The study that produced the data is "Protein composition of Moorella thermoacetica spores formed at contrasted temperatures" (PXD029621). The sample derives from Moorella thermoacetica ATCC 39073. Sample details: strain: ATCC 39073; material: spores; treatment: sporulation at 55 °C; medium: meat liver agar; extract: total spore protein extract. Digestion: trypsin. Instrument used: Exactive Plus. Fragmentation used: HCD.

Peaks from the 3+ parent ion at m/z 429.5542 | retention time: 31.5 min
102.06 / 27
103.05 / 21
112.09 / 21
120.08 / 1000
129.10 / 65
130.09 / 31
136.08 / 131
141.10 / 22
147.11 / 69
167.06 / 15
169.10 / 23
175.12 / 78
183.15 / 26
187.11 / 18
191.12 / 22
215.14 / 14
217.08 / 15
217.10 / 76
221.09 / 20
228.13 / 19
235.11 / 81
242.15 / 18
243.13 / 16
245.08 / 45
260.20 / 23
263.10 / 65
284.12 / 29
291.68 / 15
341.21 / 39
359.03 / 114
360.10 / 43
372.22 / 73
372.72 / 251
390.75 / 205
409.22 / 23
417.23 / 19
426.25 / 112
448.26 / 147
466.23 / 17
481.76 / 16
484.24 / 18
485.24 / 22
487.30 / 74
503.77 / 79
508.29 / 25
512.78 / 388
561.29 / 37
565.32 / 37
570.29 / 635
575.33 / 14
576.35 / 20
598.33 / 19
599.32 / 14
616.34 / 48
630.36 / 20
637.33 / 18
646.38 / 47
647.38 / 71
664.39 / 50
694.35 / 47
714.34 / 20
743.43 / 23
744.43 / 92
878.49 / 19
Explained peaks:
102.06 imm(E)
112.09 imm(R-NH3)
120.08 imm(F)
175.12 y1
217.08 internal-DE-CO
235.11 a2
245.08 internal-DE
263.10 b2
291.68 y5 2+
341.21 y6 2+
360.10 internal-DED
390.75 y7 2+
409.22 y4-NH3
426.25 y4
448.26 y8 2+
503.77 y9-H2O 2+
512.78 y9 2+
561.29 y10-H2O 2+
565.32 y5-NH3
570.29 y10 2+
664.39 y6-NH3
878.49 y8-NH3
Proposed peptide: FDEDVVRPGPR
Chance of being right: 99%
Molecular formula: C56H87N17O18; Monoisotopic mass: 1285.6415 Da; Precursor mass error: -0.6 ppm; Matched intensity: 64%; Bonds covered: 8 of 10; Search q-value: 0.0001; Stretches of unproven order: P8-P10